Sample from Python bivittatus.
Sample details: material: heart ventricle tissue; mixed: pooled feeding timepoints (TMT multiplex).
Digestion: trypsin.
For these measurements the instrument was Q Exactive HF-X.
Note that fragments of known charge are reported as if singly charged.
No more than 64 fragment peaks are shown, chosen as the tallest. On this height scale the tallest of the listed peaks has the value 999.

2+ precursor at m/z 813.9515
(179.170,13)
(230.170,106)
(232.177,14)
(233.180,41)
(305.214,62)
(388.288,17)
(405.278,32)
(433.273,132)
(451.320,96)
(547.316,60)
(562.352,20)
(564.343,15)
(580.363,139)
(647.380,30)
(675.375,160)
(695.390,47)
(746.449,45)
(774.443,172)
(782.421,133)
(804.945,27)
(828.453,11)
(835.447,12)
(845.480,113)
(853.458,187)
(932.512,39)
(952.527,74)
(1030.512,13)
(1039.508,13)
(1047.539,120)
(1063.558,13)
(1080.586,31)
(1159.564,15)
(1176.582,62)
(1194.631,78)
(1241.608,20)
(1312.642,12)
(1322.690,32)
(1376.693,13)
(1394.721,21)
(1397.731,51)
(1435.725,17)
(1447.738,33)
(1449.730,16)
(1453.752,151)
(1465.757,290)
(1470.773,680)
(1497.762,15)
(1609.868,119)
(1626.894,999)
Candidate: [TMTpro]-QNQVASDEK[TMTpro] (0.99)
Formula: C56[13C]14H117N15[15N]4O24
Calculated monoisotopic mass: 1625.8870 Da
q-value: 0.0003
Source protein: CapZ-interacting protein (RCSD1, A0A9F2R2B1)
Location: 170-178
Taxon: Python bivittatus
Precursor neutral mass: 1625.888 Da
Peaks accounted for:
(179.170,13) unknown
(230.170,106) unknown
(232.177,14) unknown
(233.180,41) unknown
(305.214,62) cleaved tag
(388.288,17) unknown
(405.278,32) a1
(433.273,132) b1
(451.320,96) y1
(547.316,60) b2
(562.352,20) y2-H2O
(564.343,15) unknown
(580.363,139) y2
(647.380,30) a3
(675.375,160) b3
(695.390,47) y3
(746.449,45) a4
(774.443,172) b4
(782.421,133) y4
(804.945,27) precursor-H2O++
(828.453,11) b5-NH3
(835.447,12) y5-H2O
(845.480,113) b5
(853.458,187) y5
(932.512,39) b6
(952.527,74) y6
(1030.512,13) b7-NH3
(1039.508,13) unknown
(1047.539,120) b7
(1063.558,13) y7-NH3
(1080.586,31) y7
(1159.564,15) b8-NH3
(1176.582,62) b8
(1194.631,78) y8
(1241.608,20) unknown
(1312.642,12) unknown
(1322.690,32) unknown
(1376.693,13) unknown
(1394.721,21) unknown
(1397.731,51) unknown
(1435.725,17) unknown
(1447.738,33) unknown
(1449.730,16) unknown
(1453.752,151) unknown
(1465.757,290) unknown
(1470.773,680) unknown
(1497.762,15) unknown
(1609.868,119) unknown
(1626.894,999) precursor